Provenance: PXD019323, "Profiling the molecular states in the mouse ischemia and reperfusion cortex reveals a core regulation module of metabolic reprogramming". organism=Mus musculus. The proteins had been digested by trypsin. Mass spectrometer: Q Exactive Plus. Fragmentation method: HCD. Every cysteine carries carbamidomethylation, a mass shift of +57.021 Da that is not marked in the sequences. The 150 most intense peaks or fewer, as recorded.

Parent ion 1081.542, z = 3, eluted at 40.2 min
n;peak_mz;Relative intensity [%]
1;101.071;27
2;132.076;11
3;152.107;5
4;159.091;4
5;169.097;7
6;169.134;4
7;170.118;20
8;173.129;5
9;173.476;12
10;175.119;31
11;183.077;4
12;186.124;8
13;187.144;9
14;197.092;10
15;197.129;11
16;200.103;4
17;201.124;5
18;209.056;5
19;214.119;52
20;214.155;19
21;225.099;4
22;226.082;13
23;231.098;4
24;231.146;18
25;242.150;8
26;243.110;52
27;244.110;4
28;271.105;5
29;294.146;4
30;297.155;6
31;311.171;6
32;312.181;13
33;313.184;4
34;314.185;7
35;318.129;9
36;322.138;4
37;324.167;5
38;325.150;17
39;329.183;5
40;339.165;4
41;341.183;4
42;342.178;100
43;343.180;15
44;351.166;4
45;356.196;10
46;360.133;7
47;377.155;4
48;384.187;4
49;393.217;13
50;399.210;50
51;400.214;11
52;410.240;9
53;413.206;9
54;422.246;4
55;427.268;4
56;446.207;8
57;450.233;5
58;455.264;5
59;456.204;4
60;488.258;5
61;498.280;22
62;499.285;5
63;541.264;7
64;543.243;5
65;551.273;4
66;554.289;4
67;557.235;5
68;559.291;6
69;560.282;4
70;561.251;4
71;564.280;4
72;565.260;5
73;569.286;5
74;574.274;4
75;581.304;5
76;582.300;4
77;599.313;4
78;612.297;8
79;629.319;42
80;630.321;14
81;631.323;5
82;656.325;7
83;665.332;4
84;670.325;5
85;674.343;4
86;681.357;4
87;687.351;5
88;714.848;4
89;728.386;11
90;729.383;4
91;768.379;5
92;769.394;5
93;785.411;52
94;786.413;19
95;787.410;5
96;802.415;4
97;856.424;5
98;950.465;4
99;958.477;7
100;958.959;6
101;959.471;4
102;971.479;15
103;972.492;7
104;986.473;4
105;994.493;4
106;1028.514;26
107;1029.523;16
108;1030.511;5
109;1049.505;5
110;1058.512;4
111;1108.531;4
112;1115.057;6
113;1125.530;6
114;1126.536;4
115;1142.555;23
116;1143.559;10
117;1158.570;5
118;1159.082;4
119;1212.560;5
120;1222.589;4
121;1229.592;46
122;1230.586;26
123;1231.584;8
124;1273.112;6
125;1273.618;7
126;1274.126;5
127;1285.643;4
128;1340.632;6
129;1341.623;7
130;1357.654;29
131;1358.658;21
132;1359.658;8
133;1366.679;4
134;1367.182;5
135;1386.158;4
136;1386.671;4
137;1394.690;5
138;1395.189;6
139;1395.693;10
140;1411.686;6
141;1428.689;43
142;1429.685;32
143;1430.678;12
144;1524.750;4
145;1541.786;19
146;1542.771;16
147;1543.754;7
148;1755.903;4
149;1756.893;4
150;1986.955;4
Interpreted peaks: y1+ +R 175.12 | y2+ +H 312.18 | y3+ +S 399.21 | y4+ +V 498.28 | y5+ +M 629.32 | y6+ +V 728.39 | y7+ +G 785.41 | y7++ 393.22 | y8+ +W 971.48 | y9+ +G 1028.51 | y10+ +N 1142.56 | y11+ +S 1229.59 | y12+ +Q 1357.65 | y13+ +A 1428.69 | y13++ 714.85 | y14+ +L 1541.79 | y15+ +K[hydroxyisobutyryl] 1755.90 | y16++ +C 958.48 | y17+ +A 1986.96 | y21++ 1222.59 | y22++ +T 1273.11 | y25++ +GSV 1394.69 | b2+ +VN 214.12 | b3+ +Q 342.18 | b4+ +I 455.26 | b6+ +GS 599.31 | y5-NH3+ 612.30 | y7-NH3+ 768.38 | y10-NH3+ 1125.53 | y11-NH3+ 1212.56 | y12-NH3+ 1340.63 | y12-H2O++ 670.33 | y14-NH3+ 1524.75 | y18-NH3++ 1049.51 | y25-NH3++ 1386.16 | b2-NH3+ 197.09 | b3-H2O+ 324.17 | b3-NH3+ 325.15 | b6-H2O+ 581.30 | b7-NH3+ 681.36 | a2+ 186.12 | a3+ 314.19 | a4+ 427.27 | internal VT-CO 173.13 | internal QA 200.10 | internal VT 201.12 | internal QI-CO 214.16 | internal SH 225.10 | internal TE 231.10 | internal QI 242.15 | internal NQ 243.11 | internal GW 244.11 | internal SLQ-H2O 311.17 | internal TES 318.13 | internal SLQ 329.18 | internal WGV 343.18 | internal NQI 356.20 | internal QAC 360.13 | internal ACK[hydroxyisobutyryl] 446.21 | internal CK[hydroxyisobutyryl]L 488.26 | internal ACK[hydroxyisobutyryl]L 559.29 | imm Q 101.07 | imm W 159.09 | y2+ M+1 313.18 | y3+ M+1 400.21 | y4+ M+1 499.29 | y5+ M+1 630.32 | y5+ M+2 631.32 | y6+ M+1 729.38 | y7+ M+1 786.41 | y7+ M+2 787.41 | y9+ M+1 1029.52 | y10-NH3+ M+1 1126.54 | y10+ M+1 1143.56 | y11+ M+1 1230.59 | y11+ M+2 1231.58 | y22++ M+1 1273.62 | y22++ M+2 1274.13 | y12+ M+1 1358.66 | y12+ M+2 1359.66 | y25-NH3++ M+1 1386.67 | y25++ M+1 1395.19 | y25++ M+2 1395.69 | y13+ M+1 1429.69 | y13+ M+2 1430.68 | y15+ M+1 1756.89
Candidate sequences:
1. VNQIGSVTESLQACK[hydroxyisobutyryl]LAQSNGWGVMVSHR, probability 60%
2. VNQIGSVTESIQACK[hydroxyisobutyryl]LAQSNGWGVMVSHR, probability 30%
I/L variants: identical fragment masses.